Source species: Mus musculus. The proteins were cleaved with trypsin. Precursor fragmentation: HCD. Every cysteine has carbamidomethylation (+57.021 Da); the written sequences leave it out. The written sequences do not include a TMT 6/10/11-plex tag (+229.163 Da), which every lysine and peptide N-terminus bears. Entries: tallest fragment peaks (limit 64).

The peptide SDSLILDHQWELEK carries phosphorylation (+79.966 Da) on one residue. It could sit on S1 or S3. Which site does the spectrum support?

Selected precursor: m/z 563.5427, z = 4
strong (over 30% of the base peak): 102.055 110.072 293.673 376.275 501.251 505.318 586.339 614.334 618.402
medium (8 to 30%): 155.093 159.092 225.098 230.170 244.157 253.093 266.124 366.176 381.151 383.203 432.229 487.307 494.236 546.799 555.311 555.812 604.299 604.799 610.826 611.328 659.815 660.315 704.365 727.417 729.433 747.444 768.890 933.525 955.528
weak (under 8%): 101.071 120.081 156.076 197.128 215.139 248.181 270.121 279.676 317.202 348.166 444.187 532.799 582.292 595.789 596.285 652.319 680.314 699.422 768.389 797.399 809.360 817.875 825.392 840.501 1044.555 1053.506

Site: S3. Peptide: SDS[Phospho]LILDHQWELEK. With the modification on S3 there is a fit to b1 at 317.202 and b2 at 432.229; with it on S1 there is not.

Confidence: 0.99
Peak identities:
mz,ion
101.071,immonium Q
102.055,immonium E
110.072,immonium H
159.092,immonium W
225.098,internal DH-CO
230.170,intact tag
244.157,y2-H2O 2+
253.093,internal DH
266.124,internal HQ
317.202,b1
366.176,internal LDH
376.275,y1
381.151,internal DHQ
432.229,b2
444.187,internal QWE
487.307,y2-H2O
494.236,internal LDHQ
501.251,b3-H3PO4
505.318,y2
546.799,b8-H3PO4 2+
595.789,b8 2+
596.285,b8 2+ iso1
610.826,b9-H3PO4 2+
614.334,b4-H3PO4
618.402,y3
659.815,b9 2+
660.315,b9 2+ iso1
727.417,b5-H3PO4
729.433,y4-H2O
747.444,y4
768.389,b11-H3PO4 2+
768.890,b11-H3PO4 2+ iso1
797.399,a5
825.392,b5
840.501,b6-H3PO4
933.525,y5
955.528,b7-H3PO4
1044.555,y6-NH3
1053.506,b7